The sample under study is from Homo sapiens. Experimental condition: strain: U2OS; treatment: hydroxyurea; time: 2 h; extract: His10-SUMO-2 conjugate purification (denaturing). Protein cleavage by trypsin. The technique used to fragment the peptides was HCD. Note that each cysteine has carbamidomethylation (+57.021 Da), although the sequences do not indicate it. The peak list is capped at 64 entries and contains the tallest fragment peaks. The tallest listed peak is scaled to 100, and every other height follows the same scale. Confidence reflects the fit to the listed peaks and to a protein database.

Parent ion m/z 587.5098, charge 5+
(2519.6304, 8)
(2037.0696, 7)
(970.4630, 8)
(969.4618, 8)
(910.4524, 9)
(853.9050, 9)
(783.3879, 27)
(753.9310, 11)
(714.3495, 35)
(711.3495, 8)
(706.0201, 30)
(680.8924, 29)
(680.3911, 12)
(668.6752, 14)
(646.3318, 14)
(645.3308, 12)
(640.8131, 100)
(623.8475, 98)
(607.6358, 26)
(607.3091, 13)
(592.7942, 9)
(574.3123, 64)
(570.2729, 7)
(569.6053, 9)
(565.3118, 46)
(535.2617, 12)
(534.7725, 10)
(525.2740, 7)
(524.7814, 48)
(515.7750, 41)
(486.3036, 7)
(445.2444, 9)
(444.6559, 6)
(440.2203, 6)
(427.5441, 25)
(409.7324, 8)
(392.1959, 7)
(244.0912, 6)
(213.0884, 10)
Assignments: 486.3036 y4 | 646.3318 y5 | 783.3879 y6 | 392.1959 y6^2 | 969.4618 y7 | 534.7725 y8^2 | 640.8131 y10^2 | 427.5441 y10^3 | 714.3495 y11^2 | 706.0201 y17^3 | 409.7324 b8^2 | 524.7814 b10^2 | 574.3123 b11^2 | 623.8475 b12^2 | 680.3911 b13^2 | 753.9310 b14^2 | 565.3118 b6-17 | 515.7750 b10-18^2 | 213.0884 int PD | 970.4630 y7+i
Proposed peptide: GRTVPAHVETVVLFFPDVWHCLPTR (0.99)
Formula: C136H205N37O34S; Calculated monoisotopic mass: 2932.5170 Da; Matched intensity: 75%; Source protein: Cell division cycle and apoptosis regulator protein 1 (CCAR1, Q8IX12); Location: 559-583; Measured neutral mass: 2932.513 Da; Order taken from the database: G1-V8, E9-T10, P16-D17, L22-R25